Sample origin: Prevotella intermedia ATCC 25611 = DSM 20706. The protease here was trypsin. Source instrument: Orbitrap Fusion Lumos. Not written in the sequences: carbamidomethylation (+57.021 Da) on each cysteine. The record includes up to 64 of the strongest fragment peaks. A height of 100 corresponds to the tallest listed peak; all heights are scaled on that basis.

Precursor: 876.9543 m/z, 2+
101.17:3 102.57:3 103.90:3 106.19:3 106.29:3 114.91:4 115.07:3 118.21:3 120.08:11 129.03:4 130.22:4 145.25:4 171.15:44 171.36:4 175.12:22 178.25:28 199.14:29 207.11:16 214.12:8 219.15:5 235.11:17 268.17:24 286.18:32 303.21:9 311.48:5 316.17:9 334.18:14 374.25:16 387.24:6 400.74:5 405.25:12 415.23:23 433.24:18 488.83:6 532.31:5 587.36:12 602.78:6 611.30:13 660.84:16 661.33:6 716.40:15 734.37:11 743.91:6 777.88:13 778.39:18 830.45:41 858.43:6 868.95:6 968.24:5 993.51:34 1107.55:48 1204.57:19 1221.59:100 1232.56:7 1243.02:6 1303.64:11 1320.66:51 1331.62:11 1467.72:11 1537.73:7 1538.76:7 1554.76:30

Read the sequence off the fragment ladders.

The precursor ion at m/z 876.9543 carries charge 2+, so its neutral mass is 1751.894 Da.

y ladder (C-terminus first), start = water + proton (19.018):
y1 175.12: +156.10 = R
y2 303.21: +128.09 = K
y3 374.25: +71.04 = A
y5 587.36: +213.11 = possibly G + R, or N + V (order not shown)
y6 716.40: +129.04 = E
y7 830.45: +114.05 = N
y8 993.51: +163.06 = Y
y9 1107.55: +114.04 = N
y10 1221.59: +114.04 = N
y11 1320.66: +99.07 = V
y12 1467.72: +147.06 = F
y13 1554.76: +87.04 = S
Last y ion to MH+: 198.14 = possibly V + V

The b series is read from the N-terminus and starts from a proton (1.007):
b2 199.14: +198.13 = possibly V + V
b3 286.18: +87.04 = S
b4 433.24: +147.06 = F
b5 532.31: +99.07 = V

Putting the steps together: [198.13 Da]SFVNNYNE[213.11 Da]AKR. This is not a full sequence.

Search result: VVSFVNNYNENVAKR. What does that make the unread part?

- VV: calculated 198.137, observed 198.13
- NV: calculated 213.111, observed 213.11
Calculated mass 1751.895 Da; observed 1751.894 Da.

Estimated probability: 99%
Matched peaks: 175.12 y1, 303.21 y2, 374.25 y3, 587.36 y5, 716.40 y6, 830.45 y7, 993.51 y8, 1107.55 y9, 1221.59 y10, 611.30 y10^2+, 1320.66 y11, 660.84 y11^2+, 1467.72 y12, 734.37 y12^2+, 1554.76 y13, 777.88 y13^2+, 199.14 b2, 286.18 b3, 433.24 b4, 532.31 b5, 1204.57 y10-NH3, 602.78 y10-NH3^2+, 1303.64 y11-NH3, 1537.73 y13-NH3, 268.17 b3-H2O, 415.23 b4-H2O, 171.15 a2, 405.25 a4, 207.11 internal SF-CO, 214.12 internal VN, 235.11 internal SF, 316.17 internal VSF-H2O, 334.18 internal VSF, 120.08 Imm-F, 778.39 y13^2+ iso1